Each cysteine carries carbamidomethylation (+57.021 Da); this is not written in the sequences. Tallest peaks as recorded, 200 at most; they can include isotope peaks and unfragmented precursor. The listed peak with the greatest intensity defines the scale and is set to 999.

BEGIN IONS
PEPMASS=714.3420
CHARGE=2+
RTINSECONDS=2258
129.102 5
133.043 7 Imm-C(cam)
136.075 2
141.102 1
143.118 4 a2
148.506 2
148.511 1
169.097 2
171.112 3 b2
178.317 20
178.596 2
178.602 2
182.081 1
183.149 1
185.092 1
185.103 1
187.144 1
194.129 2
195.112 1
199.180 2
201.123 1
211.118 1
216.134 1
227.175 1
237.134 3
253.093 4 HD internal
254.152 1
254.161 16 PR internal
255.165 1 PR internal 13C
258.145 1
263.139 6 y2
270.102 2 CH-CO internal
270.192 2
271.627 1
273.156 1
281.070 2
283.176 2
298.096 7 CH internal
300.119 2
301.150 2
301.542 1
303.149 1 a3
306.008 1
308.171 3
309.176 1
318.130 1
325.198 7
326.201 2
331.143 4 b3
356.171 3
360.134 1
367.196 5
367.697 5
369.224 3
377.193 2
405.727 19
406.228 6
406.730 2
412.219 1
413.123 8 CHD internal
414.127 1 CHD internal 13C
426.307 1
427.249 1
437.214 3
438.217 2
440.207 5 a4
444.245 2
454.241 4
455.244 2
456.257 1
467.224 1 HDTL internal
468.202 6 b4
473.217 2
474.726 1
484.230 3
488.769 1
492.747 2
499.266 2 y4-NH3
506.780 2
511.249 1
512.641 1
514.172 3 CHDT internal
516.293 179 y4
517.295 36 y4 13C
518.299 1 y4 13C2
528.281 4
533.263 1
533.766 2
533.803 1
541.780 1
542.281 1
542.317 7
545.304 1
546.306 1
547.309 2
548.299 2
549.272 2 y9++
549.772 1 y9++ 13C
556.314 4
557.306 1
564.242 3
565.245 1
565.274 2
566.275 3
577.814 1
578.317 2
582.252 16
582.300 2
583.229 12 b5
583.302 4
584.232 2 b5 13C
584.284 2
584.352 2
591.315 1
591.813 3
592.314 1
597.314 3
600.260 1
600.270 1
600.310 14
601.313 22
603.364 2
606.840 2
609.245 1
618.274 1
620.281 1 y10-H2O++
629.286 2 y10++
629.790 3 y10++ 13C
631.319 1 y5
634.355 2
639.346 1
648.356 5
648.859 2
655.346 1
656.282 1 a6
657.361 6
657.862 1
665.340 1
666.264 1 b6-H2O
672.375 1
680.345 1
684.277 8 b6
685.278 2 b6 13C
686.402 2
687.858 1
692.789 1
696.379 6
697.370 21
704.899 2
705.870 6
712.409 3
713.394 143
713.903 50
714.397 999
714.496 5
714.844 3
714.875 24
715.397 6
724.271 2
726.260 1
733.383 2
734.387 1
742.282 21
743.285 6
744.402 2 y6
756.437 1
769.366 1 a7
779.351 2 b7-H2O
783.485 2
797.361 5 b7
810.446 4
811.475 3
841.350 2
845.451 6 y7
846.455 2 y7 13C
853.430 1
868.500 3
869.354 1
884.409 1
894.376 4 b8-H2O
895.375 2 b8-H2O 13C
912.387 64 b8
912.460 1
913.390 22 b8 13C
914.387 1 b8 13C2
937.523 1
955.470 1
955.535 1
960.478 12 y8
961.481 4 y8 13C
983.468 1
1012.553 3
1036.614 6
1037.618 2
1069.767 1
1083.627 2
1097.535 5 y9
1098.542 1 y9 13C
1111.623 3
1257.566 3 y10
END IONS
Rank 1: AVCHDTLDPRPF
Probability: 0.99
Modified residues: only the fixed ones
Molecular formula: C62H94N18O19S
Calculated mass: 1426.6663 Da
Precursor mass error: +2.2 ppm
Explained intensity: 22%
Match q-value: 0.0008
Protein match: IgGFc-binding protein (FCGBP, Q9Y6R7)
Location: 685-696
Protein's organism: Homo sapiens
Order taken from the database: A1-V2, P9-R10, P11-F12

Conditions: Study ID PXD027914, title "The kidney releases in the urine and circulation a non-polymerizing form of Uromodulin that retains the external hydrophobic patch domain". This sample is of Homo sapiens origin. Sample conditions: method: Orbitrap Fusion Lumos, chymotrypsin digest, EThcD. Digestion was done with chymotrypsin. MS2 fragmentation method: HCD.